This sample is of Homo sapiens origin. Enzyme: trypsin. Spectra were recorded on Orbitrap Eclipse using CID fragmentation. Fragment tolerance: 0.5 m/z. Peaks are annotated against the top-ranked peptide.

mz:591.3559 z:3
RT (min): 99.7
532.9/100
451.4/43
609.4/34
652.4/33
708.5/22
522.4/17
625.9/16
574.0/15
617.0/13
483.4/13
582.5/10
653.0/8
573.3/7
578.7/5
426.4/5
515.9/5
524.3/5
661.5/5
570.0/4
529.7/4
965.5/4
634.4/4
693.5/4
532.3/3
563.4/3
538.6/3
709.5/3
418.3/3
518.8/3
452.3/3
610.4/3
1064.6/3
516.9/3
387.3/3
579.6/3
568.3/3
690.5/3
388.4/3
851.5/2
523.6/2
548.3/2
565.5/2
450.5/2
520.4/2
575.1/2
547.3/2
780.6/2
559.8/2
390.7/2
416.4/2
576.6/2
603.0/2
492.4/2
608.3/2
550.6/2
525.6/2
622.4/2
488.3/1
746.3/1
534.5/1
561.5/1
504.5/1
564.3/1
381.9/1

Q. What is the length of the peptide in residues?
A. 12 residues in total.

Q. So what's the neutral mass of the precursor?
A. Mass (neutral) 1771.046 Da, computed as (m/z − 1.00728) × 3.

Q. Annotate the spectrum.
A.
ion	m/z
y1	451.4
y2	522.4
y3	609.4
y4	708.5
b1	418.3
b2	565.5
b6	851.5
b6²⁺	426.4
b7	965.5
b7²⁺	483.4
b8	1064.6
b9²⁺	582.5
b10²⁺	625.9
b11²⁺	661.5
y4-H2O	690.5
b10-H2O²⁺	617.0
b11-H2O²⁺	652.4
y2 13C	523.6
y3 13C	610.4

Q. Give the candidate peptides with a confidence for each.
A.
* (tmtpro)-LFGSAANVVSAK(tmtpro) - 99%

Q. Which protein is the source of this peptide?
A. E3 SUMO-protein ligase ZBED1 (ZBED1, O96006), residues 621 to 632.

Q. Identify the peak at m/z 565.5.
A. It is b2 at m/z 565.5: the first 2 residues (LF), charge 1+.

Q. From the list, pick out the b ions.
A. b1, b2, b6, b7, b8, b9, b10 and b11.

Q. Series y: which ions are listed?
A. y1, y2, y3 and y4.